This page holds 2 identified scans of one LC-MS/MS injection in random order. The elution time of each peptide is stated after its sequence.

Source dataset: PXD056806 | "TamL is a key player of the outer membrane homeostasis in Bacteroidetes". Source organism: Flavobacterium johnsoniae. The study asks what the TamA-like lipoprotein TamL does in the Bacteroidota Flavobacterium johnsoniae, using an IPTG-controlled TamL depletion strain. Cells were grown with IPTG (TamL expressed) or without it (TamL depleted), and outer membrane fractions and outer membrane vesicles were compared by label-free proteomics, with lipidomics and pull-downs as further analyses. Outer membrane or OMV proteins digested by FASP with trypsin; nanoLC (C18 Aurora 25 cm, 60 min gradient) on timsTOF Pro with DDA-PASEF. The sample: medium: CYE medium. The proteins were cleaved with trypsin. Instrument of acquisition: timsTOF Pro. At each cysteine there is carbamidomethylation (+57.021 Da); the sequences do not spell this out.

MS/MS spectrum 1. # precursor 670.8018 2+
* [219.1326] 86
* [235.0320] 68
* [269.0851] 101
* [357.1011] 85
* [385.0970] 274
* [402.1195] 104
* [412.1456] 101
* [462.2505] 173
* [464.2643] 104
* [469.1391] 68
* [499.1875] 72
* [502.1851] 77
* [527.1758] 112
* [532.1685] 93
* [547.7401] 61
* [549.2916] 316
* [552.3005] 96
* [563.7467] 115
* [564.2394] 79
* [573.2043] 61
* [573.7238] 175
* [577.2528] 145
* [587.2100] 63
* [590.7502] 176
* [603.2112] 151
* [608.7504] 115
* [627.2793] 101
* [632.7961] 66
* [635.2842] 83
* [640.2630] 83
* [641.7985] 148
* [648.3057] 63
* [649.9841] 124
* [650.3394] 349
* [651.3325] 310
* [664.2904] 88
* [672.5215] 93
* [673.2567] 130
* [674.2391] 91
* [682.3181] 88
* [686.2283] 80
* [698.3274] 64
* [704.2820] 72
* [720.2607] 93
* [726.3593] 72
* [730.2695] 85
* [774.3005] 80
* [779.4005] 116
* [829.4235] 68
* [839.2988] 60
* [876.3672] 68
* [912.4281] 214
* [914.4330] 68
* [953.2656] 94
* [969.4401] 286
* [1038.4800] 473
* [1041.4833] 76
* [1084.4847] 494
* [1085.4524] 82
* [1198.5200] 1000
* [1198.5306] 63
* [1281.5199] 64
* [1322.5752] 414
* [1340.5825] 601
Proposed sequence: AANN[Deamidated]GDFTSDVTK
Est. probability: 90%
Runners-up: AAN[Deamidated]NGDFTSDVTK (confidence 10%)
Same sequence; the site is what is uncertain.
Peak labels for the leading candidate:
1198.52	y11
1084.48	y10
650.34	y6
549.29	y5
969.44	y9
912.43	y8
590.75	y11-H2O^2
462.25	y4
673.26	b7-H2O
779.40	y7-H2O
527.18	b6-NH3
412.15	b5-NH3
674.24	b7-NH3
635.28	y12^2
774.30	b8-H2O
Eluted at 24.0 min

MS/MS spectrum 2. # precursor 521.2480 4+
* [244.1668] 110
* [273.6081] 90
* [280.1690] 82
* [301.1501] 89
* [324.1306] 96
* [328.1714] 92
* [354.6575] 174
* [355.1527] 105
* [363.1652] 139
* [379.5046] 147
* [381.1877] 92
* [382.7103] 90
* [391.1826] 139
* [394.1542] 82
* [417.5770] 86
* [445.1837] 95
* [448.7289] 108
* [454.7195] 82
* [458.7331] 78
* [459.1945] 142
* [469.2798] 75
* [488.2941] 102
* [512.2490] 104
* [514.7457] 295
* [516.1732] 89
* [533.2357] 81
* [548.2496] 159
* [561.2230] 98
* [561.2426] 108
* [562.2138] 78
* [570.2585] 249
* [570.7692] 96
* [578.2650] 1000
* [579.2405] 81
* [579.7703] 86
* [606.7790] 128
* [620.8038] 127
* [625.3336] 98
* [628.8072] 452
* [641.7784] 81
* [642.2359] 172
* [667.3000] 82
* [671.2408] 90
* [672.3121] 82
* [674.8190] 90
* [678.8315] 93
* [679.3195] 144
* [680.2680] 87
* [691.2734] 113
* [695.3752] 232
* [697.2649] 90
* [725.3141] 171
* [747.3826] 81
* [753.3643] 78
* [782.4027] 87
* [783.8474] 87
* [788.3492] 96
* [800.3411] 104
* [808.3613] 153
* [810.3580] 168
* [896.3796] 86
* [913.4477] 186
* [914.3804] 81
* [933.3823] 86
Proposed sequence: GKDYNFTVEN[Deamidated]MSAHDKPK
Est. probability: 90%
Runners-up: GKDYNFTVENMSAHDKPK as its M+1 isotope (confidence 10%)
Either deamidation, or the instrument picked a heavier isotope.
Peak labels for the leading candidate:
578.27	b5
628.81	y11^2
514.75	y9^2
570.26	y10-H2O^2
695.38	y6
913.45	y8
354.66	b6-NH3^2
725.31	b6
808.36	b7-H2O
679.32	y12^2
363.17	b6^2
244.17	y2
561.22	b5-NH3
324.13	int AHD
381.19	int HDK
382.71	y7-H2O^2
301.15	b3
782.40	y7
454.72	b8-NH3^2
641.78	b11-H2O^2
469.28	y4-H2O
Eluted at 31.1 min